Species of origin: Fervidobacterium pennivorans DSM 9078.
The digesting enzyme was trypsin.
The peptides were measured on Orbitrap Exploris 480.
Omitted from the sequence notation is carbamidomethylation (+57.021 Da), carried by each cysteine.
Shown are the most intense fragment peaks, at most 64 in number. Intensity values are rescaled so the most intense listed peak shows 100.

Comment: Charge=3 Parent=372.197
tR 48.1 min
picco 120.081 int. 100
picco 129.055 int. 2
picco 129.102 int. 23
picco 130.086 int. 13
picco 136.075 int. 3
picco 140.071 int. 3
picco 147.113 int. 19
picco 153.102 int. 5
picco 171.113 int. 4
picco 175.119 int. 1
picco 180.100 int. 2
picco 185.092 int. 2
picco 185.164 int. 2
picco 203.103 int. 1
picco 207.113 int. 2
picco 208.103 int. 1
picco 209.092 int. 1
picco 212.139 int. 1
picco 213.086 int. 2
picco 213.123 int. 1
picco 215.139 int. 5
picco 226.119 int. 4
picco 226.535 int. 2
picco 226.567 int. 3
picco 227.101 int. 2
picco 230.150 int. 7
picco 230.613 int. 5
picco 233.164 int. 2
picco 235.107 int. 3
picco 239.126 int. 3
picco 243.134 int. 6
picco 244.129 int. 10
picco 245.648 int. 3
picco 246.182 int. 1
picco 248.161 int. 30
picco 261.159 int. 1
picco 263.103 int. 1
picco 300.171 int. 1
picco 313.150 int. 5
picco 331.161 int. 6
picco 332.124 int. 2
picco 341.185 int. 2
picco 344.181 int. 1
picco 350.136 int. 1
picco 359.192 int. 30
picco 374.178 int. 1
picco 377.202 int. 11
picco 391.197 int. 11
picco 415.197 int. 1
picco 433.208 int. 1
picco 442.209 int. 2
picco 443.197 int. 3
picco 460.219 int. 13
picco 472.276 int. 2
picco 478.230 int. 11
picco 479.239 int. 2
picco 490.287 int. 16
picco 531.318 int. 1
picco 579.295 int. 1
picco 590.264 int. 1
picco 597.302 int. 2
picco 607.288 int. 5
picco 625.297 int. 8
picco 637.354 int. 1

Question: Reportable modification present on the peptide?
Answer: Modifications to report: none.

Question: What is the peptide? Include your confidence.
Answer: KDFSFLETK
Est. probability: 99%

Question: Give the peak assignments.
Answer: F immonium at 120.081 | y3-H2O at 359.192 | y2 at 248.161 | y1-H2O at 129.102 | y1 at 147.113 | y4 at 490.287 | b4-H2O at 460.219 | y1-NH3 at 130.086 | b4 at 478.230 | b3 at 391.197 | y3 at 377.202 | b2 at 244.129 | b5 at 625.297 | y2-H2O at 230.150 | internal-LE at 243.134 | b5^2 at 313.150 | b4-H2O^2 at 230.613 | b5-H2O at 607.288 | internal-LE-CO at 215.139 | b2-H2O at 226.119 | y4^2 at 245.648 | internal-FS at 235.107 | internal-FL-CO at 233.164 | a5 at 597.302 | internal-FS-CO at 207.113 | b2-NH3 at 227.101 | y3-H2O^2 at 180.100 | internal-DFS-H2O at 332.124 | y4-H2O at 472.276 | internal-LET at 344.181 | y5 at 637.354 | internal-DFS at 350.136 | internal-DF at 263.103 | internal-FL at 261.159

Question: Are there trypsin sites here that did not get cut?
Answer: Uncut after K1; total 1.